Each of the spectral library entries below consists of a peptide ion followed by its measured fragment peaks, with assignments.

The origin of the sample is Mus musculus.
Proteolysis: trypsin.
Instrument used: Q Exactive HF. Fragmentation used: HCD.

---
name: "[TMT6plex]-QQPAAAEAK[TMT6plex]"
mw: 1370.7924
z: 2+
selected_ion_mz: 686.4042
peakList:
  230.170: 100  # tag ion
  358.228: 75  # b1
  486.287: 54  # b2
  248.181: 46
  886.520: 36  # y7
  350.194: 36
  447.313: 31  # y2
  330.233: 30  # a1
  458.292: 26  # a2
  376.275: 24  # y1
  639.206: 23
  375.255: 16
  576.356: 15  # y3
  647.392: 15  # y4
  718.430: 13  # y5
  725.414: 12  # b5
  654.378: 12  # b4
  247.197: 11
  173.150: 11
  188.160: 9
  176.160: 9
  1214.673: 8
  240.134: 8  # int(PAA)
  626.383: 8  # a4
  789.466: 7  # y6
  925.494: 7  # b7
  351.167: 7
  186.153: 7
  230.176: 7
  796.451: 6  # b6
  1216.682: 6
  396.181: 6
  997.554: 6  # y8-NH3
  422.203: 5
  248.187: 5
  1213.675: 5
  697.420: 5  # a5
  301.422: 5
  440.214: 4  # int(PAAAE)
  169.097: 4  # int(PA)
  558.344: 4  # y3-H2O
  729.395: 4
  246.165: 3
  302.228: 3
  311.171: 3  # int(PAAA)
  511.250: 3  # int(PAAAEA)
  208.108: 3
  677.890: 3  # precursor-NH3²⁺
  350.183: 2
  301.433: 2
  728.392: 2
  313.244: 2
  252.134: 2
  323.171: 2
  272.124: 2  # int(AAE)
  731.403: 2
  141.102: 2  # int(PA-CO)
  583.341: 2  # b3
  724.299: 2
  206.031: 2
  226.119: 1  # int(QP)
  1014.576: 1  # y8
  229.167: 1
  143.082: 1  # int(AA)
Confidence: near certain

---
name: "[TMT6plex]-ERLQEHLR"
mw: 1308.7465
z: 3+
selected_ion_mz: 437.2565
peakList:
  175.119: 100  # y1
  498.287: 40  # b2-NH3
  425.262: 26  # y3
  213.337: 25
  230.170: 21  # tag ion
  158.092: 20  # y1-NH3
  288.203: 20  # y2
  376.239: 16
  429.256: 15
  213.344: 14
  470.293: 14
  611.371: 13  # b3-NH3
  497.786: 12
  359.212: 12  # b1
  554.305: 12  # y4
  682.363: 12  # y5
  248.181: 12
  665.336: 12  # y5-NH3
  301.429: 11
  249.098: 10  # int(EH-H2O)
  583.377: 10
  443.253: 9  # b5²⁺
  251.150: 9  # int(HL)
  378.141: 9
  156.113: 9
  473.292: 9
  221.104: 8
  885.499: 8  # b5
  271.176: 7  # y2-NH3
  857.504: 7  # a5
  536.294: 7  # y4-H2O
  331.218: 7  # a1
  267.109: 7  # int(EH)
  258.161: 7  # b2²⁺
  647.327: 7
  795.447: 6  # y6
  358.229: 6
  739.428: 6  # b4-NH3
  628.398: 6  # b3
  223.156: 6  # int(HL-CO)
  408.236: 5  # y3-NH3
  868.474: 5  # b5-NH3
  213.312: 3
  230.177: 3
  364.735: 3
  156.077: 3
  323.909: 3
  157.108: 2  # y1-H2O
  213.298: 2
  241.082: 2
  576.819: 2
  284.686: 2
  569.810: 2
  511.783: 2  # b6²⁺
  711.436: 2
  648.309: 2
  272.173: 2
  419.223: 2
  377.157: 2
  376.275: 2
  756.459: 2  # b4
  463.229: 2
  132.070: 2
  508.252: 2  # int(LQEH)
Confidence: near certain